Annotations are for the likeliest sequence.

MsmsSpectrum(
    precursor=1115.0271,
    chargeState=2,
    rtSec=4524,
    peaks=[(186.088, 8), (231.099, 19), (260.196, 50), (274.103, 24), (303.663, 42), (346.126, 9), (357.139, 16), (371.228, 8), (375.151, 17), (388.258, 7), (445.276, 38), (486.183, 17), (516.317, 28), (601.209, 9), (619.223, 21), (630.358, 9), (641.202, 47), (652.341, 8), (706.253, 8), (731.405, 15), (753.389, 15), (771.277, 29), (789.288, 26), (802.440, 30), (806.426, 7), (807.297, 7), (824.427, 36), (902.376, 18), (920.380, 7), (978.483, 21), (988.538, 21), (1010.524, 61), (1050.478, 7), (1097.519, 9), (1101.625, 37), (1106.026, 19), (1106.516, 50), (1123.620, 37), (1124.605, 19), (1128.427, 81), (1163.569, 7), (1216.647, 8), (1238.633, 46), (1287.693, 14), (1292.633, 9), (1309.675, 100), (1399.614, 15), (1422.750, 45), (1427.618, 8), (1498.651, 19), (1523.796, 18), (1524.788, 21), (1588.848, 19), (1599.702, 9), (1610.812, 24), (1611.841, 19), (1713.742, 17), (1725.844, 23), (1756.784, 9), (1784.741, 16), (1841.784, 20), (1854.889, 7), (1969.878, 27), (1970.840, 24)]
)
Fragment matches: 1309.68 y13, 1128.43 b11, 1106.52 precursor-17^2+, 260.20 y2, 1238.63 y12, 1422.75 y14, 445.28 y4, 1101.63 y11, 802.44 y8, 516.32 y5, 1969.88 b20, 789.29 b8-18, 1610.81 y16, 274.10 b3, 1725.84 y17, 988.54 y10, 619.22 b6, 1524.79 y15 isotope, 978.48 y19^2+, 1841.78 b19, 231.10 int. ET, 1498.65 b15, 1106.03 precursor-18^2+, 902.38 b9-18, 1523.80 y15, 486.18 b5-18, 1713.74 b17, 375.15 b4, 357.14 b4-18, 753.39 y15-18^2+, 731.41 y7, 1399.61 a14, 601.21 b6-18, 1292.63 y13-17, 630.36 y6, 346.13 int. TED, 1599.70 b16, 1427.62 b14, 706.25 b7, 186.09 int. NA, 371.23 y3-17, 1854.89 y18, 388.26 y3, 920.38 b9, 807.30 b8
What it could be:
  SGETEDSTIADISVATNAGQIK with a sodium ion in place of a proton (+21.982 Da) (unlocalised), 0.90
Protein match: Enolase (eno, Q8DTS9)
Neutral mass: 2228.040 Da

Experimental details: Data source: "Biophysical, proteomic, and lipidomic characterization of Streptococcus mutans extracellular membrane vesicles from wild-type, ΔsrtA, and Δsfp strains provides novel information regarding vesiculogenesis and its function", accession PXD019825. Material from Streptococcus mutans serotype C was analysed. Sample conditions: material: cytoplasmic membrane; medium: Terleckyj defined medium; genotype: wild type. The proteins were cleaved with trypsin. Analysis was carried out on Q Exactive HF.